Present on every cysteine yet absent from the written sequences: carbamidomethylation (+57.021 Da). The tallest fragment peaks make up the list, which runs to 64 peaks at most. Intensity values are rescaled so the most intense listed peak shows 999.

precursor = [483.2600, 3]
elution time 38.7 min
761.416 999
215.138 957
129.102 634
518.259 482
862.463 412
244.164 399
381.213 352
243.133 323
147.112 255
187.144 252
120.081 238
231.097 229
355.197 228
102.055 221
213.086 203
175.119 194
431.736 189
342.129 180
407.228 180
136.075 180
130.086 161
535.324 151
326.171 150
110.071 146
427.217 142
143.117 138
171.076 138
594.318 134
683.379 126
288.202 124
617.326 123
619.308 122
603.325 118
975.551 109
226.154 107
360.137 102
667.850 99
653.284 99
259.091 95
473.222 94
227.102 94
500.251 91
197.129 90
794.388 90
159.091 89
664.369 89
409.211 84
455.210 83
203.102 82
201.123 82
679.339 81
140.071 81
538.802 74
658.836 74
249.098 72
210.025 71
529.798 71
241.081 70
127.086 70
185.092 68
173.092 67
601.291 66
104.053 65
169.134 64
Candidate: LEETLTPEKYPK
Match confidence: firm, 99%
Monoisotopic mass: 1446.7606 Da | Mass error: -1.7 ppm | Explained intensity: 72% | Backbone bonds with an ion: 11 of 11 | Protein match: Chloride intracellular channel protein 5 (CLIC5, Q9NZA1) | Location: 251-262 | Order not fixed by the main ion series: none
Ions assigned: 102.055 Imm-E, 129.102 y1-H2O, 130.086 y1-NH3, 136.075 Imm-Y, 147.112 y1, 203.102 int ET-CO, 213.086 int ET-H2O, 215.138 a2, 226.154 y2-H2O, 227.102 int PE, 231.097 int ET, 241.081 int EE-H2O, 243.133 b2, 244.164 y2, 259.091 int EE, 342.129 int EET-H2O, 355.197 int PEK, 360.137 int EET, 381.213 y6(2+), 407.228 y3, 431.736 y7(2+), 455.210 b4-H2O, 473.222 b4, 518.259 int PEKY, 529.798 y9-H2O(2+), 535.324 y4, 538.802 y9(2+), 594.318 y10-H2O(2+), 603.325 y10(2+), 658.836 y11-H2O(2+), 664.369 y5, 667.850 y11(2+), 761.416 y6, 862.463 y7, 975.551 y8

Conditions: Sample species: Homo sapiens. Recorded for this sample: material: lung tissue; clinical group: adjacent non-malignant lung tissue; method: nanoLC-MS/MS, Q Exactive Plus, data-dependent, label-free. Fragmentation technique: HCD.